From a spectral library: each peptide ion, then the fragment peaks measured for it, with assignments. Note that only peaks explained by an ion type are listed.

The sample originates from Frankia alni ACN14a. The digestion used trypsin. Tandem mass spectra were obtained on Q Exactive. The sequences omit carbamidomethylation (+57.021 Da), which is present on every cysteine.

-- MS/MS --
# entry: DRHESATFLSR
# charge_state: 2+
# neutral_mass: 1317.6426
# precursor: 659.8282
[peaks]
110.07 = 0.268 [H immonium]
112.09 = 0.031 [R-NH3 immonium]
120.08 = 0.025 [F immonium]
158.09 = 0.109 [y1-NH3]
175.12 = 0.530 [y1]
245.13 = 0.045 [y2-NH3]
255.11 = 0.131 [b2-NH3]
272.14 = 0.169 [b2]
358.21 = 0.028 [y3-NH3]
390.17 = 0.039 [b7-H2O^2+]
463.71 = 0.037 [b8-H2O^2+]
524.27 = 0.117 [y9^2+]
538.24 = 0.030 [b4]
593.81 = 0.083 [y10-NH3^2+]
602.32 = 1.000 [y10^2+]
650.83 = 0.326 [parent-H2O^2+]
651.32 = 0.450 [parent-NH3^2+]
781.43 = 0.134 [y7]
892.45 = 0.045 [y8-H2O]
910.47 = 0.102 [y8]
944.43 = 0.041 [b8]
1029.53 = 0.028 [y9-H2O]
1030.52 = 0.032 [y9-NH3]
1047.53 = 0.259 [y9]
Probability correct: 99%

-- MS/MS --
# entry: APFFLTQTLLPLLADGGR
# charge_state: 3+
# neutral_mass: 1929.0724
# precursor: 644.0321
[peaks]
158.09 = 0.066 [y1-NH3]
175.12 = 0.213 [y1]
183.15 = 0.293 [int. LP-CO]
211.14 = 0.246 [int. LP]
289.16 = 0.447 [y3]
324.23 = 0.075 [int. LLP]
392.19 = 0.064 [int. PFF]
399.73 = 0.190 [y8^2+]
404.19 = 0.138 [y4]
475.23 = 0.329 [y5]
505.28 = 0.079 [int. PFFL]
576.32 = 0.068 [b5]
588.31 = 0.518 [y6]
659.35 = 0.074 [b6-H2O]
677.36 = 0.077 [b6]
701.39 = 0.210 [y7]
734.39 = 0.051 [int. PFFLTQ]
798.45 = 1.000 [y8]
805.42 = 0.078 [b7]
888.46 = 0.212 [b8-H2O]
906.47 = 0.136 [b8]
911.53 = 0.100 [y9]
1001.55 = 0.095 [b9-H2O]
1019.55 = 0.072 [b9]
Probability correct: 99%

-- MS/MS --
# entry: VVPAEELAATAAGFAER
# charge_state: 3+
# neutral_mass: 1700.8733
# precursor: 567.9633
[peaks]
120.08 = 0.301 [F immonium]
171.15 = 0.712 [a2]
175.12 = 0.460 [y1]
199.14 = 0.333 [b2]
268.17 = 0.153 [int. VPA]
298.14 = 0.288 [int. PAE]
375.20 = 0.143 [y3]
397.21 = 0.239 [int. VPAE]
427.18 = 0.345 [int. PAEE]
522.27 = 0.237 [y4]
540.27 = 0.214 [int. PAEEL]
579.29 = 1.000 [y5]
611.30 = 0.262 [int. PAEELA]
650.33 = 0.794 [y6]
721.37 = 0.448 [y7]
809.45 = 0.158 [b8]
822.41 = 0.262 [y8]
876.43 = 0.088 [y9-NH3]
893.45 = 0.237 [y9]
946.47 = 0.086 [y10-H2O]
964.48 = 0.232 [y10]
Probability correct: 99%

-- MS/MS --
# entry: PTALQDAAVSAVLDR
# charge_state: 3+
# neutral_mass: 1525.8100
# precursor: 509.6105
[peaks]
131.08 = 0.082 [int. SA-CO]
145.10 = 0.066 [int. TA-CO]
155.08 = 0.077 [int. TA-H2O]
158.09 = 0.067 [y1-NH3]
159.08 = 0.092 [int. SA]
169.10 = 0.062 [int. VS-H2O]
171.11 = 0.177 [a2]
173.09 = 0.110 [int. TA]
175.12 = 0.627 [y1]
187.11 = 0.054 [int. VS]
199.11 = 0.050 [b2]
240.13 = 0.059 [int. AVS-H2O]
242.15 = 0.053 [a3]
252.13 = 0.060 [b3-H2O]
258.14 = 0.079 [int. AVS]
270.14 = 0.066 [b3]
273.12 = 0.060 [y2-NH3]
290.15 = 0.081 [y2]
383.23 = 0.109 [b4]
386.21 = 0.070 [y3-NH3]
403.23 = 0.275 [y3]
502.30 = 0.385 [y4]
511.29 = 0.139 [b5]
573.34 = 0.345 [y5]
608.31 = 0.052 [b6-H2O]
626.32 = 0.373 [b6]
660.37 = 1.000 [y6]
679.34 = 0.059 [b7-H2O]
697.35 = 0.211 [b7]
750.38 = 0.055 [b8-H2O]
759.44 = 0.230 [y7]
768.39 = 0.210 [b8]
Probability correct: 99%

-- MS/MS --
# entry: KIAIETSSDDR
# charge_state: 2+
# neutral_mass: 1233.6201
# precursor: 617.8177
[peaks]
101.11 = 0.105 [a1]
157.13 = 0.053 [int. IA-CO]
175.12 = 0.283 [y1]
185.13 = 0.052 [int. IA]
214.19 = 0.064 [a2]
224.18 = 0.084 [b2-H2O]
225.16 = 0.049 [b2-NH3]
242.19 = 0.110 [b2]
273.12 = 0.024 [y2-NH3]
285.23 = 0.049 [a3]
290.15 = 0.426 [y2]
295.21 = 0.032 [b3-H2O]
296.20 = 0.041 [b3-NH3]
313.22 = 0.088 [b3]
398.31 = 0.088 [a4]
426.31 = 0.045 [b4]
492.21 = 0.013 [y4]
527.35 = 0.026 [a5]
555.35 = 0.025 [b5]
579.24 = 0.080 [y5]
608.81 = 0.028 [parent-H2O^2+]
609.31 = 0.040 [parent-NH3^2+]
680.28 = 0.248 [y6]
791.32 = 0.063 [y7-H2O]
809.33 = 0.398 [y7]
922.41 = 0.271 [y8]
945.49 = 0.065 [b9]
993.45 = 1.000 [y9]
1106.53 = 0.262 [y10]
Probability correct: 99%

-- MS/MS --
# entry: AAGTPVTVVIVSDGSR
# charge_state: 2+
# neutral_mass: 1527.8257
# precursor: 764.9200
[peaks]
115.09 = 0.105 [a2]
131.08 = 0.148 [int. GT-CO]
143.08 = 0.210 [b2]
159.08 = 0.132 [int. GT]
169.13 = 0.246 [int. PV-CO]
171.11 = 0.037 [int. TP-CO]
175.12 = 0.137 [y1]
185.17 = 0.074 [int. VI-CO]
197.13 = 0.171 [int. PV]
199.11 = 0.050 [int. TP]
200.10 = 0.186 [b3]
201.12 = 0.062 [int. VT]
212.10 = 0.063 [int. AGT-H2O]
213.16 = 0.050 [int. VI]
230.11 = 0.047 [int. AGT]
238.12 = 0.038 [int. GTP-H2O]
256.13 = 0.156 [int. GTP]
273.16 = 0.080 [a4]
280.17 = 0.083 [int. TPV-H2O]
283.14 = 0.125 [b4-H2O]
298.18 = 0.136 [int. TPV]
301.15 = 0.210 [b4]
319.17 = 0.347 [y3]
355.20 = 0.033 [int. GTPV]
380.19 = 0.037 [b5-H2O]
397.25 = 0.119 [int. PVTV]
434.20 = 0.034 [y4]
479.26 = 0.074 [b6-H2O]
496.31 = 0.076 [int. PVTVV]
521.23 = 0.150 [y5]
605.85 = 0.054 [y12-H2O^2+]
609.40 = 0.047 [int. PVTVVI]
614.85 = 0.091 [y12^2+]
620.30 = 0.226 [y6]
679.38 = 0.039 [b8-H2O]
684.88 = 0.035 [y14-H2O^2+]
733.39 = 0.404 [y7]
755.92 = 0.036 [parent-H2O^2+]
832.45 = 0.529 [y8]
931.52 = 0.229 [y9]
1032.57 = 0.589 [y10]
1131.64 = 0.131 [y11]
1228.69 = 1.000 [y12]
1386.76 = 0.034 [y14]
Probability correct: 99%